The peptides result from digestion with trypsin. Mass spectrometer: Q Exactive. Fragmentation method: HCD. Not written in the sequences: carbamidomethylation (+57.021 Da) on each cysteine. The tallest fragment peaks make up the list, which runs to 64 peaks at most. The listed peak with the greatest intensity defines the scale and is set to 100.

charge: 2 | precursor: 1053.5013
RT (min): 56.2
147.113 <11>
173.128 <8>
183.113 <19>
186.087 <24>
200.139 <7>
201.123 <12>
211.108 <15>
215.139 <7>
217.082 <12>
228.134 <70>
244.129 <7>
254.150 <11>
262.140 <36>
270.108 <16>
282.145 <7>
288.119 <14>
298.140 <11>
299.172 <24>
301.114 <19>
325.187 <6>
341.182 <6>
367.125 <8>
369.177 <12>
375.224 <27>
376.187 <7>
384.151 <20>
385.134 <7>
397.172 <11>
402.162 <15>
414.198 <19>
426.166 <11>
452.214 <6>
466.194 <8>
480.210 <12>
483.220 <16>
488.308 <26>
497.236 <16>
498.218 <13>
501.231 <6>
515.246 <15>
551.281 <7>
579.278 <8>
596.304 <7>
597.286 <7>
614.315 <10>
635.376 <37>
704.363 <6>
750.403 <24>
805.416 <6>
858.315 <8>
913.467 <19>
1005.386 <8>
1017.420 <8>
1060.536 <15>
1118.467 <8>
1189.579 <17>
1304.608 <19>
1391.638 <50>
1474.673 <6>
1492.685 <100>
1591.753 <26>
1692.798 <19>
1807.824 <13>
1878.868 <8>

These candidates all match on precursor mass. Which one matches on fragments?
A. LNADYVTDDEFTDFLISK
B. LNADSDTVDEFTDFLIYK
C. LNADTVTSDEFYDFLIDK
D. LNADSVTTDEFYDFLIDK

C; LNADTVTSDEFYDFLIDK.

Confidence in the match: almost certain
Peak assignments:
147.11 y1+
173.13 internal TV-CO
183.11 internal TV-H2O
186.09 internal NA
200.14 a2+
201.12 internal TV
211.11 b2-NH3+
217.08 internal DT
228.13 b2+
244.13 y2-H2O+
262.14 y2+
270.11 internal ADT-H2O
282.15 b3-NH3+
288.12 internal ADT
299.17 b3+
301.11 internal NAD
375.22 y3+
376.19 internal DFL
397.17 b4-NH3+
402.16 internal NADT
414.20 b4+
426.17 internal FYD
488.31 y4+
497.24 b5-H2O+
498.22 b5-NH3+
515.25 b5+
596.30 b6-H2O+
597.29 b6-NH3+
614.32 b6+
635.38 y5+
750.40 y6+
913.47 y7+
1060.54 y8+
1189.58 y9+
1304.61 y10+
1391.64 y11+
1474.67 y12-H2O+
1492.69 y12+
1591.75 y13+
1692.80 y14+
1807.82 y15+
1878.87 y16+